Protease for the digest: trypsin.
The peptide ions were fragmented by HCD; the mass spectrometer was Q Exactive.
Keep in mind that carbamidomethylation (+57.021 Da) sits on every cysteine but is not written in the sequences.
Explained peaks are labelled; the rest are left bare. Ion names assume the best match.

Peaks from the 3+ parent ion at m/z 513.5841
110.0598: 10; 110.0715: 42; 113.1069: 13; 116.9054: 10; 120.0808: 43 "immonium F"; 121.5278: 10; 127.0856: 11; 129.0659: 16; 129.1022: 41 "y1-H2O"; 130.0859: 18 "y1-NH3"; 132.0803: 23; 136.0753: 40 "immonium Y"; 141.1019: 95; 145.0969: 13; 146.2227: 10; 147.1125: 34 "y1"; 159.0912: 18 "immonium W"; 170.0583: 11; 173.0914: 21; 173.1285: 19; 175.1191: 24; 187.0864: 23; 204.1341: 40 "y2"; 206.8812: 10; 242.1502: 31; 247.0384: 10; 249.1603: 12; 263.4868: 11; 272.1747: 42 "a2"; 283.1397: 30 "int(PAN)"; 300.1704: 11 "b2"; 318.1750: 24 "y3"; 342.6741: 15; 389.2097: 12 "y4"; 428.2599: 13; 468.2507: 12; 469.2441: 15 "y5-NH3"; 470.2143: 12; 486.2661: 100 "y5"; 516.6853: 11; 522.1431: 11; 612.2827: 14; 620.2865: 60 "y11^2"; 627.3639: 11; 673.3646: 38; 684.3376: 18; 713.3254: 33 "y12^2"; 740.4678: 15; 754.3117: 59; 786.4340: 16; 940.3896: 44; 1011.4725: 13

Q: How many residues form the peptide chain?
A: 13 amino acid residues.

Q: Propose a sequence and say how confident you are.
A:
#1 LWGDRYFDPANGK (confidence 99%)

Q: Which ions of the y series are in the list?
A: y1, y2, y3, y4, y5, y11 and y12.